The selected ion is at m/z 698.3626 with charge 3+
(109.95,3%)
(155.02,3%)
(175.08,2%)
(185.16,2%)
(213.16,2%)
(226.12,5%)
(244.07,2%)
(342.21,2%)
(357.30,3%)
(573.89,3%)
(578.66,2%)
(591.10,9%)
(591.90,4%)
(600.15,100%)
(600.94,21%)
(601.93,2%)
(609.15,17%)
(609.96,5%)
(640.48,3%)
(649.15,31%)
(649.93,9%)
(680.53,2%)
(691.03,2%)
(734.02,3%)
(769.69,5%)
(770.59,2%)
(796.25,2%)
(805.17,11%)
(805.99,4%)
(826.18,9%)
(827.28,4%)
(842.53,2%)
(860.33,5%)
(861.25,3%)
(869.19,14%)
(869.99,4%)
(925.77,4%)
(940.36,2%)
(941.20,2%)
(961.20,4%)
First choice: ATAIQAASQRPVDSGVGEAHK (prob. 0.90)
Modifications: none
Molecular formula: C87H145N29O31
Precursor mass error: -0.1 ppm
Bonds covered: 8 of 20
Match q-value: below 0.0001
Protein: Cyclic nucleotide-binding domain-containing protein (TGME49_295850, A0A125YQM1)
Residues: 1439-1459
Precursor neutral mass: 2092.066 Da
Residues whose order the peaks leave open: A1-T2, S8-Q9, R10-G15, V16-K21
Assignments:
| m/z | ion |
|---|---|
| 109.95 | H immonium |
| 155.02 | b2-18 |
| 226.12 | b3-18 |
| 244.07 | b3 |
| 357.30 | b4 |
| 609.15 | b7-18 |
| 609.96 | b7-18 isotope |
| 640.48 | y6 |
| 734.02 | y14(2+) |
| 769.69 | y15(2+) |
| 805.17 | y16(2+) |
| 842.53 | b9 |
| 869.19 | y17(2+) |
| 925.77 | y18(2+) |
| 961.20 | y19(2+) |

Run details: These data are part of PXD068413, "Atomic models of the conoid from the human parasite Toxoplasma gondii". The material is from Toxoplasma gondii. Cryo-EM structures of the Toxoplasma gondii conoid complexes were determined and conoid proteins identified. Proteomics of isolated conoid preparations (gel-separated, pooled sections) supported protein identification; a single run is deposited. The protease used was trypsin. Data were collected on Orbitrap Eclipse. Expect fragment mass errors of up to 0.5 m/z.